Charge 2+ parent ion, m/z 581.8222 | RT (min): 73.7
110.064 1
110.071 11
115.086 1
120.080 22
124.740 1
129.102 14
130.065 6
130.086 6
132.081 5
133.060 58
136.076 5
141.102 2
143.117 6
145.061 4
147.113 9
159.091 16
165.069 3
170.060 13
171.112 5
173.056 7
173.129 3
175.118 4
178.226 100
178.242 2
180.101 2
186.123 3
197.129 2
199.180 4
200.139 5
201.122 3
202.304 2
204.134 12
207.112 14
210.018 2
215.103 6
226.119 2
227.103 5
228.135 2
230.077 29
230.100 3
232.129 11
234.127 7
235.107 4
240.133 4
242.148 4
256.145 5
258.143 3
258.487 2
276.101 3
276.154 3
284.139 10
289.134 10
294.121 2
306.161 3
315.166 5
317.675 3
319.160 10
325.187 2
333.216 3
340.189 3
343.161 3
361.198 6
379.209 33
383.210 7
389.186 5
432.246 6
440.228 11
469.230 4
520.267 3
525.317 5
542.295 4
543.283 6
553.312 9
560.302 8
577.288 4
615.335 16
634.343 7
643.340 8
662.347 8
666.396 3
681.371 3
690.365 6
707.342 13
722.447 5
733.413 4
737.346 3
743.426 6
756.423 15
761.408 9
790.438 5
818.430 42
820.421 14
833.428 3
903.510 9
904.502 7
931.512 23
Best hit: LQHPWVGIVN [99%]
Mods: none
Calculated monoisotopic mass: 1161.6295 Da
Precursor mass error: +0.3 ppm
Explained intensity: 31%
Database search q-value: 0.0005
Measured neutral mass: 1161.630 Da
Cleavage: one end was not made by the enzyme
Peak annotations: 133.060 y1 | 232.129 y2 | 242.148 b2 | 379.209 b3 | 761.408 b6 | 818.430 b7 | 931.512 b8 | 215.103 y2-17 | 361.198 b3-18 | 733.413 a6 | 790.438 a7 | 383.210 PWV internal | 440.228 PWVG internal | 520.267 HPWV internal | 553.312 PWVGI internal | 110.071 imm H | 159.091 imm W

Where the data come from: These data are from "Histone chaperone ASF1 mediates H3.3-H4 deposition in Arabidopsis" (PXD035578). Biological source: Arabidopsis thaliana. The sample: strain: Col-0; method: IP-MS, 140 min gradient, Orbitrap. Digestion: trypsin. How were the ions fragmented? By HCD.